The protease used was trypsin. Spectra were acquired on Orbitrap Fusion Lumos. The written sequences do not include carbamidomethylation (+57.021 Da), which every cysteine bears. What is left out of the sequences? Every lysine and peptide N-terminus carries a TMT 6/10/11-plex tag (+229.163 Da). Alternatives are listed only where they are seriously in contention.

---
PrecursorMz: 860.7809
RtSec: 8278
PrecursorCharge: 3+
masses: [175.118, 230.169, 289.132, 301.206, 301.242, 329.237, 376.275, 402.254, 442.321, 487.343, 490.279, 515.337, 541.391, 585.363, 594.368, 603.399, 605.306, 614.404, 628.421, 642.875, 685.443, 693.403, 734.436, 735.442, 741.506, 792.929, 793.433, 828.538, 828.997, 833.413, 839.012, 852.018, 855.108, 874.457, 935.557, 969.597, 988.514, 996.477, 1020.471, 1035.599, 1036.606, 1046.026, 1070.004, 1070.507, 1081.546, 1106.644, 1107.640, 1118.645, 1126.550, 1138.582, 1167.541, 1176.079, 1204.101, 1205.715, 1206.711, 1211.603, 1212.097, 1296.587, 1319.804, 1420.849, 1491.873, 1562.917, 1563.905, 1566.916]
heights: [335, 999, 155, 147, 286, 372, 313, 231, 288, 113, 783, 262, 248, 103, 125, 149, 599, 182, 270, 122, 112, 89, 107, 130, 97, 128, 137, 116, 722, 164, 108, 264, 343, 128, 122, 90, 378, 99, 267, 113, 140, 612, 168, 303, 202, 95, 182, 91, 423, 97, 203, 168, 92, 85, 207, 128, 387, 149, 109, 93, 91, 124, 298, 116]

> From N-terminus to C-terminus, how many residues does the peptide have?
It contains 22 residues.

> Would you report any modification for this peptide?
No reportable modification.

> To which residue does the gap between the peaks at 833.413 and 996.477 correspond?
A gap of 163.064 fits tyrosine (Y), residue mass 163.063.

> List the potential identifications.
VLVSLSAGGRDEGNYLDDALMR [99%]

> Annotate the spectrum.
ion	m/z
intact tag	230.169
y4	490.279
b18(2+)	1046.026
y5	605.306
y21(2+)	1126.550
b17(2+)	988.514
b1	329.237
p-NH3(3+)	855.108
y1	175.118
y20(2+) isotope	1070.507
b2	442.321
a1	301.242
b4	628.421
y19(2+)	1020.471
b3	541.391
y10	1167.541
b19(2+)	1081.546
y20(2+)	1070.004
y7	833.413
y2-NH3	289.132
y11	1296.587
b14(2+) isotope	793.433
b14(2+)	792.929
b15(2+)	874.457
b11(2+)	642.875
b6	828.538
b10(2+)	585.363
y8	996.477
b5	741.506

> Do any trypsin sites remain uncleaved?
1, on the C-terminal side of R10.

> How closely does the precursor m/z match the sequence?
The calculated m/z is 860.7812, so the error is -0.3 ppm.

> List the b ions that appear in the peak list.
b1, b2, b3, b4, b5, b6, b10, b11, b14, b15, b17, b18 and b19.